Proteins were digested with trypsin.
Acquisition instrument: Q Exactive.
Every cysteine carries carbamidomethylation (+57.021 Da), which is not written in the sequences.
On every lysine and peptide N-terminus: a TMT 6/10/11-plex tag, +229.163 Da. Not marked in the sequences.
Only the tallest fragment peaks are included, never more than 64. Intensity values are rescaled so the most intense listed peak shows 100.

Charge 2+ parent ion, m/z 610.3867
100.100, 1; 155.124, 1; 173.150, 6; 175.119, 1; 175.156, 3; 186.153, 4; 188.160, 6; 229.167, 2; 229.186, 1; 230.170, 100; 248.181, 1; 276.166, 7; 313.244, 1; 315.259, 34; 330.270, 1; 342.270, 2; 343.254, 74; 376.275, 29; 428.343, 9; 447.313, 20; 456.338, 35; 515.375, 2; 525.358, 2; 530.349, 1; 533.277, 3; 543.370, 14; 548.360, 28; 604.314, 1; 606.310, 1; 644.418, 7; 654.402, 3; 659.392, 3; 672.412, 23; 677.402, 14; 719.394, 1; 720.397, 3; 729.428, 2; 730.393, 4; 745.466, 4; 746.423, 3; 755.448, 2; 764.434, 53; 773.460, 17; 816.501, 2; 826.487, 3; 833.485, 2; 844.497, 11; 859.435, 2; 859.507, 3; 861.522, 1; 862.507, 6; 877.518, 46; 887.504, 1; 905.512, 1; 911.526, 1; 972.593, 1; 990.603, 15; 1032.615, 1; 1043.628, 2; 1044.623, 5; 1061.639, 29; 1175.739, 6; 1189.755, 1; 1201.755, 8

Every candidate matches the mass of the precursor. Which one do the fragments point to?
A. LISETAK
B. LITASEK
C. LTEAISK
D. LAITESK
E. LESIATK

Candidate A. A count of matched b and y ions gives 12 for A, 6 for B, 4 for C, 4 for D and 6 for E.

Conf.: 99%
Fragment ions: 376.275 [y1], 447.313 [y2], 548.360 [y3], 677.402 [y4], 764.434 [y5], 877.518 [y6], 343.254 [b1], 456.338 [b2], 543.370 [b3], 672.412 [b4], 773.460 [b5], 844.497 [b6], 530.349 [y3-H2O], 659.392 [y4-H2O], 746.423 [y5-H2O], 859.507 [y6-H2O], 525.358 [b3-H2O], 654.402 [b4-H2O], 755.448 [b5-H2O], 826.487 [b6-H2O], 315.259 [a1], 428.343 [a2], 515.375 [a3], 644.418 [a4], 745.466 [a5], 816.501 [a6], 230.170 [cleaved tag]